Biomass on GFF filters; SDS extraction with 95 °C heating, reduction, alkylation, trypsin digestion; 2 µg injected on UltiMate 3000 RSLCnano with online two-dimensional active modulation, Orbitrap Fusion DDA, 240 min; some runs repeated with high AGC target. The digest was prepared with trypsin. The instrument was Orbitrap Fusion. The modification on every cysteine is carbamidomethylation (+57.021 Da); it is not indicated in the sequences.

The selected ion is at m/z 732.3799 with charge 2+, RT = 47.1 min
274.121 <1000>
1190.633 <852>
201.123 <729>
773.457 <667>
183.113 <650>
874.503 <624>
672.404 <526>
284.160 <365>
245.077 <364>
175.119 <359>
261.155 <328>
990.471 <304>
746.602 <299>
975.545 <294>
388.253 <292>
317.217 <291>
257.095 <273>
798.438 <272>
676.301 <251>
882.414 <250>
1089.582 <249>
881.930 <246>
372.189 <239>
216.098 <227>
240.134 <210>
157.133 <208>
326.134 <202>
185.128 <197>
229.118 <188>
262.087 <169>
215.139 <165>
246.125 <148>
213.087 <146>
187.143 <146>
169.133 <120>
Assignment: LCTNTTTGQVAAVK
Probability: 99%
Formula: C60H106N18O22S; Theoretical neutral mass: 1462.7450 Da; Matched intensity: 45%; Cleavages seen: 8 of 13; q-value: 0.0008; Order not shown by the fragments: L1-C2, G8-V10, A12-K14
Identified fragments:
274.121: b2
1190.633: y12
773.457: y8
874.503: y9
672.404: y7
975.545: y10
388.253: y4
317.217: y3
1089.582: y11
216.098: internal TN
262.087: internal CT
246.125: a2